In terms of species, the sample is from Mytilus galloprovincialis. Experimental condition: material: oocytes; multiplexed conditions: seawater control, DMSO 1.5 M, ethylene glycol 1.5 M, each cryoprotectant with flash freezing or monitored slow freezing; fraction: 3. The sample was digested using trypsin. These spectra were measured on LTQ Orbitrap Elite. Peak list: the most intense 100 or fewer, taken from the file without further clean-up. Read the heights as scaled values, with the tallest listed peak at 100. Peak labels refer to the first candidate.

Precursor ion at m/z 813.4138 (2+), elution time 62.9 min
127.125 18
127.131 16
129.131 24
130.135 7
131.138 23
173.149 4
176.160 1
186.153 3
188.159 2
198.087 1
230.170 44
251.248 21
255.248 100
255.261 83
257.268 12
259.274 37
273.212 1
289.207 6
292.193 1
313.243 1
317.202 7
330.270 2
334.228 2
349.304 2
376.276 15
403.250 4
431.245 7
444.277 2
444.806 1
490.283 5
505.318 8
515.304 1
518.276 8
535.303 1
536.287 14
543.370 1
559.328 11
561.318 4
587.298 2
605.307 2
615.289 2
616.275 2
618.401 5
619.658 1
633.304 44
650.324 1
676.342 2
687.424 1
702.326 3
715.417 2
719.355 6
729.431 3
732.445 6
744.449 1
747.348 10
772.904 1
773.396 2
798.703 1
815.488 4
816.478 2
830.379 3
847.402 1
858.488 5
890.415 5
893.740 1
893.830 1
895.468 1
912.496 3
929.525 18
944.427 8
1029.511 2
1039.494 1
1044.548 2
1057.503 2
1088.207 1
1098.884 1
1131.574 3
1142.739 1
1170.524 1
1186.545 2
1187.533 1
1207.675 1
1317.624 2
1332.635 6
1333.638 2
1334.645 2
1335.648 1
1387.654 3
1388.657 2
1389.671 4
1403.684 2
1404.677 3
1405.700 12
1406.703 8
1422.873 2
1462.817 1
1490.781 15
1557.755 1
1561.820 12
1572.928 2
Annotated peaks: 127.13 reporter, 127.13 reporter, 129.13 reporter, 130.14 reporter, 131.14 reporter, 230.17 tag ion, 289.21 a1, 317.20 b1, 376.28 y1, 403.25 a2, 431.25 b2, 490.28 a3, 505.32 y2, 518.28 b3, 615.29 b4-17, 618.40 y3, 715.42 y4-17, 719.36 a5, 732.45 y4, 747.35 b5, 815.49 y5-64, 830.38 b6-64, 944.43 b7-64, 1044.55 y7-64
Top hit: [TMT6plex]-SNSNDM[Oxidation]NLEK[TMT6plex] (60%); alternatively [TMT6plex]-SNSDNM[Oxidation]NLEK[TMT6plex] (30%)
The order of two neighbouring residues is in doubt.
Precursor neutral mass: 1624.813 Da